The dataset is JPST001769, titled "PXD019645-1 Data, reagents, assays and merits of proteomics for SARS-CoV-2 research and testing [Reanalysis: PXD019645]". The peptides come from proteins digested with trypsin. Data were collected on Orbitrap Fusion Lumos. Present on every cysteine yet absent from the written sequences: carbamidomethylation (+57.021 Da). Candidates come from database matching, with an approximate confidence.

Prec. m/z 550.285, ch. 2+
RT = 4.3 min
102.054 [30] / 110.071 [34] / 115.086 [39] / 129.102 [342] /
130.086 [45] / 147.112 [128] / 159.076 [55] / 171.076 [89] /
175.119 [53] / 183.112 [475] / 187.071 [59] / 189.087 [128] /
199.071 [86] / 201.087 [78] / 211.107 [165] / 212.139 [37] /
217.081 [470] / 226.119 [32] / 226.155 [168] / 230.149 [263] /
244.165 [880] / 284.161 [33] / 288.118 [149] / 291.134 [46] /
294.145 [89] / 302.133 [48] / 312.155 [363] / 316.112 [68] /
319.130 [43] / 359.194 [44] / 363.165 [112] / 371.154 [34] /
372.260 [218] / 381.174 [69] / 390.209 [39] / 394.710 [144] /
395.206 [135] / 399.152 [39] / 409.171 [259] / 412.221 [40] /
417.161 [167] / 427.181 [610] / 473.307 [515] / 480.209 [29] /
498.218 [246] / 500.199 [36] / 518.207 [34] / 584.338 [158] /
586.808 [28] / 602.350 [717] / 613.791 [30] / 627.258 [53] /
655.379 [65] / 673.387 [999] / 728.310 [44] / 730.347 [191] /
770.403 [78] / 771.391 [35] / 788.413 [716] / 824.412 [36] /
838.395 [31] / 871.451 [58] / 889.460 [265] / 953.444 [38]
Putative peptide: [-17.0265]-QVTDAETKPK
Estimated confidence: 99%
Also possible: nothing close
Mods: cyclisation to pyroglutamate on the N-terminus | Intensity explained: 89%
Peak labels:
147.112 → y1
244.165 → y2
372.260 → y3
473.307 → y4
602.350 → y5
673.387 → y6
788.413 → y7
394.710 → y7(2+)
889.460 → y8
211.107 → b2
312.155 → b3
427.181 → b4
498.218 → b5
627.258 → b6
728.310 → b7
129.102 → y1-H2O
130.086 → y1-NH3
226.155 → y2-H2O
584.338 → y5-H2O
655.379 → y6-H2O
770.403 → y7-H2O
771.391 → y7-NH3
871.451 → y8-H2O
294.145 → b3-H2O
409.171 → b4-H2O
480.209 → b5-H2O
838.395 → b8-H2O
183.112 → a2
284.161 → a3
159.076 → int. DA-CO
187.071 → int. DA
189.087 → int. TD-CO
199.071 → int. TD-H2O
201.087 → int. AE
212.139 → int. TK-H2O
217.081 → int. TD
230.149 → int. TK
288.118 → int. TDA
302.133 → int. AET
316.112 → int. DAE
359.194 → int. ETK
417.161 → int. TDAE
102.054 → Imm-E